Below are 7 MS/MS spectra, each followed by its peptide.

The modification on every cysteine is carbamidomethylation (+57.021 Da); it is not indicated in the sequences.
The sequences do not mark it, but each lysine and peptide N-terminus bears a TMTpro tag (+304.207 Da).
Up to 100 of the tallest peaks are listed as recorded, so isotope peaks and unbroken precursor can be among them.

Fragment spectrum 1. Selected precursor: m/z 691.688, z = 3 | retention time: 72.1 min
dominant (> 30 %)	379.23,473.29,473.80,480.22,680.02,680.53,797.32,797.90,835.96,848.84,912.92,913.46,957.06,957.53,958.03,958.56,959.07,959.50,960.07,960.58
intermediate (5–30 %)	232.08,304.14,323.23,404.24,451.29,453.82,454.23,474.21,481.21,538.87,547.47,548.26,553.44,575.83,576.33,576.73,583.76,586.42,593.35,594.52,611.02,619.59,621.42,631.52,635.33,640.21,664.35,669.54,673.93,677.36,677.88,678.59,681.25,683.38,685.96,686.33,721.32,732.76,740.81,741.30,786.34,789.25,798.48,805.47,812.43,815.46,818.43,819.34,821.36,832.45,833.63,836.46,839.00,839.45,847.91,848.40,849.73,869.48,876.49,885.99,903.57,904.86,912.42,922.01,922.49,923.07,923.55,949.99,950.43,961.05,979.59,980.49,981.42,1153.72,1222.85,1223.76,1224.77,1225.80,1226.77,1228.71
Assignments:
y2 232.08
y3 379.23
y4 480.22
y4 M+1 481.21
b9(2+) or y5-NH3 576.33
y5 593.35
b3 635.33
precursor-H2O(3+) 685.96
y6 721.32
b12(2+) 740.81
b13(2+) 797.90
b5 805.47
y16(2+) 819.34
b14(2+) 847.91
y8 922.49
b16(2+) 949.99
y9 979.59
y9 M+1 980.49
Proposed sequence: MAQVATGMGSNQITFGR - 90%
Protein match: Epsin-2 (EPN2, O95208)

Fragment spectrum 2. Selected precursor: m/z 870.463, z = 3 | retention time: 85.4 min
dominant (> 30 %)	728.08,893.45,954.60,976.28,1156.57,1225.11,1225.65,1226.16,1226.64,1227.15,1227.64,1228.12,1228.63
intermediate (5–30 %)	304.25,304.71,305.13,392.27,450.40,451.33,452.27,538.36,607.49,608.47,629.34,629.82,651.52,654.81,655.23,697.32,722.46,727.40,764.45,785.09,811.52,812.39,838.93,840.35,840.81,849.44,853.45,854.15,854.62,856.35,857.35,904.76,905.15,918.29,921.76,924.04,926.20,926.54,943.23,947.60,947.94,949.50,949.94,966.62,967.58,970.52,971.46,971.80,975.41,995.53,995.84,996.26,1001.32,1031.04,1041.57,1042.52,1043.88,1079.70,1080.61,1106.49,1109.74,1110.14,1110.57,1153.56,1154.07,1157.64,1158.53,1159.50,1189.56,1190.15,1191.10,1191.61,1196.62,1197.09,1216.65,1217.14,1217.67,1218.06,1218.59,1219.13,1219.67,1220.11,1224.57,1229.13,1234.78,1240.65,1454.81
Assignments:
y2(2+) 304.25
b1 392.27
y2 607.49
y2 M+1 608.47
b9(2+) 629.34
b4 697.32
y3 722.46
y9(2+) 727.40
y10(2+) 785.09
y4 853.45
y5-NH3 949.50
y5 966.62
y5 M+1 967.58
b6 970.52
b7 1041.57
y6 1079.70
y6 M+1 1080.61
y16(2+) 1109.74
b8 1156.57
b8 M+1 1157.64
b16(2+) 1218.59
Proposed sequence: SGTFCLADTCLLLMDKR - 90%
Protein match: Tyrosine-protein phosphatase non-receptor type 1 (PTPN1, P18031)

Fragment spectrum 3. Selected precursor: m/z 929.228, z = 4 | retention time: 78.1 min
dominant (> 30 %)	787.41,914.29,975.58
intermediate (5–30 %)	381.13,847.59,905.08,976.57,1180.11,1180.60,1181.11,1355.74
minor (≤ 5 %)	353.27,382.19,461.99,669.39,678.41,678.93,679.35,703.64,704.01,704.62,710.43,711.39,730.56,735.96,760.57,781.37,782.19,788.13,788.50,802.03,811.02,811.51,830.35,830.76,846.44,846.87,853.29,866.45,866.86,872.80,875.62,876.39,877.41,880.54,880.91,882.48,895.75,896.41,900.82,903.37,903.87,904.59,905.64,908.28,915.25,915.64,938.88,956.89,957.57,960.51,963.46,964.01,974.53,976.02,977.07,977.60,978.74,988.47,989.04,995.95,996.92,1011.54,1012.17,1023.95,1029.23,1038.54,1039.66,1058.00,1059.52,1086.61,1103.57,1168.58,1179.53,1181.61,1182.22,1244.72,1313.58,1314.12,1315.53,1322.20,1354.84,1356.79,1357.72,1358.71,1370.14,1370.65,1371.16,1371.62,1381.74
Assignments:
y19(3+) 787.41
y5-NH3 905.64
b6 975.58
y19(2+) 1180.11
b10 1355.74
b10 M+1 1356.79
y23(2+) 1370.65
Proposed sequence: LLDSLEPPGEPGPSTNIPENDTVDGREEK - 90%
Protein match: Protein TFG (TFG, Q92734)

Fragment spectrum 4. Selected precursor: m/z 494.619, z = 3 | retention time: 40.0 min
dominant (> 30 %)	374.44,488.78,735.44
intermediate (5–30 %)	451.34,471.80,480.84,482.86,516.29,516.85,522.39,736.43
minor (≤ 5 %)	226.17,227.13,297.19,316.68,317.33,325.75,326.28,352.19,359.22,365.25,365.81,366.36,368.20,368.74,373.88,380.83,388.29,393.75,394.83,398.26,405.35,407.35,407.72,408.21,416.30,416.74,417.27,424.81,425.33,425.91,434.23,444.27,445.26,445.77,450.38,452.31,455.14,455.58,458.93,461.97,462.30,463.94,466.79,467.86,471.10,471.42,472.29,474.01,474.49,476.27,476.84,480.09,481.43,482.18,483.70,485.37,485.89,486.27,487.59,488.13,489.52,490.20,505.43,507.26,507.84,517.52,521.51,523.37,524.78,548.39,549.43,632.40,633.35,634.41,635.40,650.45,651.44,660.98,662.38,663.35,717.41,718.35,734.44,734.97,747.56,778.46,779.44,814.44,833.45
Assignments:
y1(2+) 226.17
y4(2+) 374.44
b5-H2O(2+) 407.72
y5(2+) 424.81
y1 451.34
y1 M+1 452.31
b6-H2O(2+) 471.80
precursor-H2O(3+) 488.78
y6(2+) 489.52
b7-H2O(2+) 507.26
y2 522.39
y2 M+1 523.37
b3 634.41
b3 M+1 635.40
y3 650.45
y3 M+1 651.44
b4 735.44
b4 M+1 736.43
Proposed sequence: EAETPQAK - 99%
Protein match: Nucleolar and coiled-body phosphoprotein 1 (NOLC1, Q14978)

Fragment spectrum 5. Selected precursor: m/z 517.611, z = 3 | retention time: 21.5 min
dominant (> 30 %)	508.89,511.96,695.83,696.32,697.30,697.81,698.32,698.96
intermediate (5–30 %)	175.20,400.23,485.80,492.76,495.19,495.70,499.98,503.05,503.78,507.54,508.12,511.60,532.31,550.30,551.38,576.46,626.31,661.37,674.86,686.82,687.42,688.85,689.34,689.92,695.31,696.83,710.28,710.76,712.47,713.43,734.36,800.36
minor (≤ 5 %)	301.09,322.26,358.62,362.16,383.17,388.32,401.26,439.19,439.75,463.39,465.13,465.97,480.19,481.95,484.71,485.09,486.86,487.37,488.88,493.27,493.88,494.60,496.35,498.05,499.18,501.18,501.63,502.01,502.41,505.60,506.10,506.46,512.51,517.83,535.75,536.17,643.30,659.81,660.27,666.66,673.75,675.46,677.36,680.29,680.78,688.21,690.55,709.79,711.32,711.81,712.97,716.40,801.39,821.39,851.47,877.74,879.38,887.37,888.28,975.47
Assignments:
y1 175.20
y3 400.23
y3 M+1 401.26
b2 463.39
precursor-H2O(3+) 511.96
b3 550.30
b3 M+1 551.38
b9(2+) 576.46
y5 643.30
b11(2+) 689.34
y6-NH3 713.43
b5 734.36
b6 821.39
Proposed sequence: GTSPSSSSRPQR - 99%
Protein match: Nuclear pore complex protein Nup93 (NUP93, Q8N1F7)

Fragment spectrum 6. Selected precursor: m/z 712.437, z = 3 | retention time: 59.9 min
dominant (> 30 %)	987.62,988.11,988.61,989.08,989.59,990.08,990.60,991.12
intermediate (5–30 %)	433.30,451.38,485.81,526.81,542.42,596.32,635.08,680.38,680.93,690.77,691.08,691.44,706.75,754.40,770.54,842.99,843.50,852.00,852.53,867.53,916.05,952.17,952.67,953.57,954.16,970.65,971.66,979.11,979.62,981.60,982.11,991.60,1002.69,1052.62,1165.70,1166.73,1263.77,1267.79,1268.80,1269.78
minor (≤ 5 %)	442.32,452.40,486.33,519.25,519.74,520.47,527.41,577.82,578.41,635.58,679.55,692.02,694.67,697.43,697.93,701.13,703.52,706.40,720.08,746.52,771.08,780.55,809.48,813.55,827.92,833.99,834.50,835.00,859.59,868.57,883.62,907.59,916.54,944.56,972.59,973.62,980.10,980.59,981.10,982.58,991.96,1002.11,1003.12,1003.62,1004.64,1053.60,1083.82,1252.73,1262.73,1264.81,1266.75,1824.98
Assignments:
y1 451.38
y1 M+1 452.40
y3(2+) 485.81
b7(2+) 526.81
y4(2+) 542.42
b2 596.32
y6(2+) 635.08
b3-NH3 680.38
y7(2+) 691.44
b3 697.43
y8(2+) 720.08
b4 754.40
y9(2+) 770.54
b10(2+) or y10-H2O(2+) 842.99
y10(2+) 852.00
b5 867.53
b5 M+1 868.57
y2 883.62
y3-H2O 952.67
y3-NH3 or a6 953.57
y3 970.65
y3 M+1 971.66
b6 981.60
b7 1052.62
b7 M+1 1053.60
y4 1083.82
b8 1165.70
b8 M+1 1166.73
b9 1252.73
y6 1268.80
y6 M+1 1269.78
Proposed sequence: QYTGINAISKK - 99%
Protein match: Actin-related protein 3 (ACTR3, P61158)

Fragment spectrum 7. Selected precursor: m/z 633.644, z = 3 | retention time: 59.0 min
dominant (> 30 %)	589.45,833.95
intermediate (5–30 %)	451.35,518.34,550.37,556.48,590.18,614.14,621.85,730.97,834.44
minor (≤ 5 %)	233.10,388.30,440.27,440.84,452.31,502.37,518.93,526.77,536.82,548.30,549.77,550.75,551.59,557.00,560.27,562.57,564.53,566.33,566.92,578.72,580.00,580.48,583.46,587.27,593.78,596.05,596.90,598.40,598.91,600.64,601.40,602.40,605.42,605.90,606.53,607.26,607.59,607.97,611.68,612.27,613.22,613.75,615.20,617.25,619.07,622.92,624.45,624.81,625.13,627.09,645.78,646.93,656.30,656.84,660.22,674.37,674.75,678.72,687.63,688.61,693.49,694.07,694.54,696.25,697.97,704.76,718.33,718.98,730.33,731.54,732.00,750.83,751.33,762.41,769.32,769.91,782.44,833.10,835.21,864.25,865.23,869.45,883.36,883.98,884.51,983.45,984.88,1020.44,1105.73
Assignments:
y2 233.10
b6(2+) 518.34
y5 550.37
b12(3+) 556.48
b10(2+) 718.98
b12(2+) 833.95
Proposed sequence: GQEFLRPCGSTEVD - 99%
Protein match: Prolyl 4-hydroxylase subunit alpha-2 (P4HA2, O15460)

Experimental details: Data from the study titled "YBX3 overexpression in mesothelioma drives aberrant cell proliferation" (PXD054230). Sample origin: Homo sapiens. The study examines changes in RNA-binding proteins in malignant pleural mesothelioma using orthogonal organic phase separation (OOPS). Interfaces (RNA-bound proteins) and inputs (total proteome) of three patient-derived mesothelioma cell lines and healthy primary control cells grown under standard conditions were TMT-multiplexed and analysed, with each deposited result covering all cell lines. OOPS (AGPC phase partition) interfaces and inputs solubilised in RapiGest, reduced, alkylated, trypsin digested, TMTpro labelled, high-pH reverse-phase fractionated; nano-LC C18 on Orbitrap Eclipse, DDA with TMT MS2/MS3. The sample: material: cultured cells; mixed conditions: mesothelioma patient-derived cell lines 7T, 8T, 13T and healthy primary control cells. Protease used: trypsin. MS/MS fragmentation: CID. The fragment scans are low resolution (about ±0.5 m/z).